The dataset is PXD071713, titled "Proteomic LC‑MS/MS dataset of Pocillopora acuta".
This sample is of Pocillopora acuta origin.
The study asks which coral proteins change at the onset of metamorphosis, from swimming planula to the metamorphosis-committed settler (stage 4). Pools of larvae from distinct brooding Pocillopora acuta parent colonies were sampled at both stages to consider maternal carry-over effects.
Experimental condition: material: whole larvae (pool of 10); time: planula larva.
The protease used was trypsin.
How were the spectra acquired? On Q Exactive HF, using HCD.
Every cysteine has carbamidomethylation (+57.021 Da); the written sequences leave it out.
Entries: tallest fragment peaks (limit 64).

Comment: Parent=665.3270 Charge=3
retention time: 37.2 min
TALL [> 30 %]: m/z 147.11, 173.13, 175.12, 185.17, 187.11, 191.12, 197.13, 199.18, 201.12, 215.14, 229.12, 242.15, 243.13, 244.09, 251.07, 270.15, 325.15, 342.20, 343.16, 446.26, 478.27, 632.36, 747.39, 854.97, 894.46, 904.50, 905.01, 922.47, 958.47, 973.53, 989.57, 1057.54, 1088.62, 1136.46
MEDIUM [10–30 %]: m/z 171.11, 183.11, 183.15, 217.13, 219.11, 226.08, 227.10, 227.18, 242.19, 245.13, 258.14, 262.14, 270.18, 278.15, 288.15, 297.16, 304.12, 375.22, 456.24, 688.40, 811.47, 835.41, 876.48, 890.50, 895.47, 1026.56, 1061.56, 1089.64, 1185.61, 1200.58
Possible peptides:
  ENVIQLDSSNFDSVALDK 99%
PTMs: none; Mass error: -2.4 ppm; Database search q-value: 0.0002; Order not shown by the fragments: E1-N2, Q5-N10, S13-V14
Ion assignments:
147.11	y1 +K
262.14	y2 +D
375.22	y3 +L
446.26	y4 +A
632.36	y6 +SV
747.39	y7 +D
894.46	y8 +F
244.09	b2 +EN
343.16	b3 +V
456.24	b4 +I
226.08	b2-H2O
325.15	b3-H2O
258.14	internal SVA